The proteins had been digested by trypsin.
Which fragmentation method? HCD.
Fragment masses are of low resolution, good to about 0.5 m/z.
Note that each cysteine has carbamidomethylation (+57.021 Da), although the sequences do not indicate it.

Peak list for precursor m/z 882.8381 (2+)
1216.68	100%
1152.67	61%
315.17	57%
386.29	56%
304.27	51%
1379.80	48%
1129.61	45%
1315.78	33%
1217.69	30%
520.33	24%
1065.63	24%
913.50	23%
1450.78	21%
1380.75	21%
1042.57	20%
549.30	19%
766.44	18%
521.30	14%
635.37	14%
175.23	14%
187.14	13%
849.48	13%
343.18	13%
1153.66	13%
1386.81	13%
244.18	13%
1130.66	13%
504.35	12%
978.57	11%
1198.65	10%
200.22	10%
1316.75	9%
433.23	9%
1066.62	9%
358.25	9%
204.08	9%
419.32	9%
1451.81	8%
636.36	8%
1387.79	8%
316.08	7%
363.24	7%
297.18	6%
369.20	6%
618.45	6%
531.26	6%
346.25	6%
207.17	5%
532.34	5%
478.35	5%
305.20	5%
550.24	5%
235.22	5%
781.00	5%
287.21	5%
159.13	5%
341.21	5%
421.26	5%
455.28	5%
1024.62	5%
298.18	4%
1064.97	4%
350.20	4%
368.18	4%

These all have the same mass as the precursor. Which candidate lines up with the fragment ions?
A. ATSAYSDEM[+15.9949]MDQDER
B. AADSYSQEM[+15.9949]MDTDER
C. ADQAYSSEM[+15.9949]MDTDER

Option C, ADQAYSSEM[+15.9949]MDTDER.

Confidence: 0.90
Competing matches: ADQAYSSEMM[+15.9949]DTDER (0.10)
Ion assignments (best match):
175.23: y1
304.27: y2
419.32: y3
520.33: y4
635.37: y5
766.44: y6
913.50: y7
1042.57: y8
1129.61: y9
1216.68: y10
1379.80: y11
1450.78: y12
187.14: b2
315.17: b3
386.29: b4
549.30: b5
636.36: b6
1024.62: y8-H2O
781.00: y13-H2O++
297.18: b3-H2O
368.18: b4-H2O
369.20: b4-NH3
531.26: b5-H2O
618.45: b6-H2O
159.13: a2
358.25: a4
550.24: b5 iso1
1130.66: y9 iso1
1217.69: y10 iso1
1380.75: y11 iso1
1451.81: y12 iso1